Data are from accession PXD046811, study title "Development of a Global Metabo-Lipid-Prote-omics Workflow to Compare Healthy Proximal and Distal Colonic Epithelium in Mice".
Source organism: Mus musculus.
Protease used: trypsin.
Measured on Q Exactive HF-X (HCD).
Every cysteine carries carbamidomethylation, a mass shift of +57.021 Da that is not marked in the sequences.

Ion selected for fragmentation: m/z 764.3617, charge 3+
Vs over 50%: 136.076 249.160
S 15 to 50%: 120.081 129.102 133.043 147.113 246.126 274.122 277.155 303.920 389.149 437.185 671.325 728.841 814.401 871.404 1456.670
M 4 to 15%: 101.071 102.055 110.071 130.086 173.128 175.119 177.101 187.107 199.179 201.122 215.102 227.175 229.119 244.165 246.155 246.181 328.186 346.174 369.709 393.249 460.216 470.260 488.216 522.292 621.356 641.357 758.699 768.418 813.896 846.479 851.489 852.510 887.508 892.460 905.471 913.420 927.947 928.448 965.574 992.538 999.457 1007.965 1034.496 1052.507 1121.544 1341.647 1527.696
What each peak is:
147.11	y1 +K
246.18	y2 +V
393.25	y3 +F
522.29	y4 +E
621.36	y5 +V
768.42	y6 +F
905.47	y7 +H
1121.54	y9 +SE
1341.65	y11 +GY
671.33	y11^2+
1456.67	y12 +N(deam)
728.84	y12^2+
1527.70	y13 +A
813.90	y14^2+ +V
871.40	y15^2+ +D
927.95	y16^2+ +L
1007.97	y17^2+ +C
277.16	b2 +YI
437.19	b3 +C
129.10	y1-H2O
130.09	y1-NH3
999.46	y17-NH3^2+
249.16	a2
758.70	parent-NH3^3+
187.11	int DV-CO
201.12	int LD-CO
215.10	int DV
229.12	int LD
246.13	int IC-CO
274.12	int IC
328.19	int LDV
389.15	int CLD
488.22	int CLDV
102.06	imm E
110.07	imm H
120.08	imm F
133.04	imm C(cam)
136.08	imm Y
814.40	y14^2+ isotope
928.45	y16^2+ isotope
Peptide candidates:
* YICLDVAN(deam)GYSEHFVEFVK (confidence 99%)
Modified residues: deamidation on N8
Elemental formula: C106H151N23O32S
Precursor mass error: +0.7 ppm
Explained intensity: 79%
Bonds covered: 15 of 18
From protein: GMP reductase 2 (Gmpr2, Q99L27)
Observed mass: 2290.063 Da
Stretches of unproven order: Y1-I2, G9-Y10, S11-E12